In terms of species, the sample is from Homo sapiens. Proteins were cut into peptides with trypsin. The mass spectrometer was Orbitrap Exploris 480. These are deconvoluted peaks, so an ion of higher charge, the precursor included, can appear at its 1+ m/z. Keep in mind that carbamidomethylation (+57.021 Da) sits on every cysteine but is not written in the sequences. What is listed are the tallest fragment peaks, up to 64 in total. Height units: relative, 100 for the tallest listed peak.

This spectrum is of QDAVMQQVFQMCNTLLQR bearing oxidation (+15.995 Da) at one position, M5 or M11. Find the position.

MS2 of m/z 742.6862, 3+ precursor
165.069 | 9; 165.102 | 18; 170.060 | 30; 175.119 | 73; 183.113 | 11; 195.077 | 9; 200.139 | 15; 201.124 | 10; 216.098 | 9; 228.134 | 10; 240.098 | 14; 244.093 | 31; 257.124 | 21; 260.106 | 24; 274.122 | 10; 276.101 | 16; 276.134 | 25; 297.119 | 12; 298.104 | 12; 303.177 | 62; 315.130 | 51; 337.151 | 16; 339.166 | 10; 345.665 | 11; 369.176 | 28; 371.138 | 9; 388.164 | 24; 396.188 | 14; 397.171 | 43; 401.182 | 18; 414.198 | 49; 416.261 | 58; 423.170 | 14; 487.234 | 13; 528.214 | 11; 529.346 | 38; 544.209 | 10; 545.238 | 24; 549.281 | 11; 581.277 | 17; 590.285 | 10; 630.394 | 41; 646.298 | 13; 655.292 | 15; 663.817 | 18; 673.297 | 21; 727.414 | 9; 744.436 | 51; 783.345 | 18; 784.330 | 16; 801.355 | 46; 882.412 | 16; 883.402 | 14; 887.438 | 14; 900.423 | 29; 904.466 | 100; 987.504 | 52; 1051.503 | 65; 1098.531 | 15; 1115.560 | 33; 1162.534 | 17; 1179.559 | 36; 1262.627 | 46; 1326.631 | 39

QDAVMQQVFQM[Oxidation]CNTLLQR, with M11 as the site. Compatible with b7 at 801.355, y8 at 1051.503 and y10 at 1326.631: M11. Not compatible: M5.

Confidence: 99%
Ions assigned:
ion	m/z
y1	175.12
int. QV-28	200.14
a2	216.10
int. QV	228.13
b2	244.09
int. QQ	257.12
int. MQ	260.11
int. QM[Oxidation]	276.10
int. FQ	276.13
b3-18	297.12
b3-17	298.10
y2	303.18
b3	315.13
int. MQQ	388.16
b4-18	396.19
b4-17	397.17
b4	414.20
y3	416.26
int. FQM[Oxidation]	423.17
int. VMQQ	487.23
b5-17	528.21
y4	529.35
b5	545.24
y9-18^2+	581.28
y9^2+	590.29
y5	630.39
b6-18	655.29
y10^2+	663.82
b6	673.30
y6-17	727.41
y6	744.44
b7-18	783.35
b7-17	784.33
b7	801.36
b8-18	882.41
b8-17	883.40
y7-17	887.44
b8	900.42
y7	904.47
y8-64	987.50
y8	1051.50
y9-64	1115.56
y9-17	1162.53
y9	1179.56
y10-64	1262.63
y10	1326.63